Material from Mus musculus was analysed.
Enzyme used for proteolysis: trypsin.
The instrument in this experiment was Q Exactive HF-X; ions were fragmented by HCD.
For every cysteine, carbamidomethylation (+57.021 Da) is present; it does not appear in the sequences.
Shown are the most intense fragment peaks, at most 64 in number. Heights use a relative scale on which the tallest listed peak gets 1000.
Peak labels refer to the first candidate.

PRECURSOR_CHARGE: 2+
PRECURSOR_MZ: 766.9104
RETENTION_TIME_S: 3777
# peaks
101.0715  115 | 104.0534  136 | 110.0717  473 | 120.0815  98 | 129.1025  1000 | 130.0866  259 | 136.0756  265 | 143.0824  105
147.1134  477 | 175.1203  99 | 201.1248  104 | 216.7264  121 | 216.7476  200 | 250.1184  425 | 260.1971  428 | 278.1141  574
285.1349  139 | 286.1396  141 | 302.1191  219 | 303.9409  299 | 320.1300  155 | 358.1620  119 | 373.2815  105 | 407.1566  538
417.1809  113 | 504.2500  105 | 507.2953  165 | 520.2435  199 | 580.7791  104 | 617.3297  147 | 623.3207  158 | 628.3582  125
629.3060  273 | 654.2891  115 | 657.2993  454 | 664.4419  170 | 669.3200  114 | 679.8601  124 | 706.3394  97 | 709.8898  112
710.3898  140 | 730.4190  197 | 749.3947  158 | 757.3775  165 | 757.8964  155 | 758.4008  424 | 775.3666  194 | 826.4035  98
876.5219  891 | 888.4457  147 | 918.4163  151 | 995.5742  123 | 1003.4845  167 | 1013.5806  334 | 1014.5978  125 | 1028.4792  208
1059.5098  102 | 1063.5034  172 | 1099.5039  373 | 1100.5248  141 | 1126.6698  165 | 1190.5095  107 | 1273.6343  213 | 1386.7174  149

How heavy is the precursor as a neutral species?
With 1.00728 as the proton mass, (m/z − 1.00728) × 2 = 1531.806 Da.

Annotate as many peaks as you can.
ion	m/z
imm H	110.0717
y1-H2O	129.1025
y1-NH3	130.0866
imm Y	136.0756
y1	147.1134
a2	250.1184
y2	260.1971
b2	278.1141
y3	373.2815
b3	407.1566
int(PDKY)	504.2500
y8^2	507.2953
b4	520.2435
b9^2	580.7791
int(PDKYI)	617.3297
y10^2	628.3582
a5	629.3060
b5	657.2993
y5	664.4419
y11^2	709.8898
y11^2 13C	710.3898
int(PDKYIL)	730.4190
p-H2O^2	757.8964
p-NH3^2	758.4008
y7	876.5219
y8-H2O	995.5742
y8	1013.5806
y9	1126.6698
b10	1273.6343
b11	1386.7174

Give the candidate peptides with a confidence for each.
1) NYELHPDKYILK [very high, 99%]

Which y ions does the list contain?
y1, y2, y3, y5, y7, y8, y9, y10 and y11.

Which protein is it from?
Cathepsin D (Ctsd, P18242), residues 344 to 355 (other genes whose proteins hold it: 1).

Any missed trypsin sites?
Cleavage did not occur after K8; the total is 1.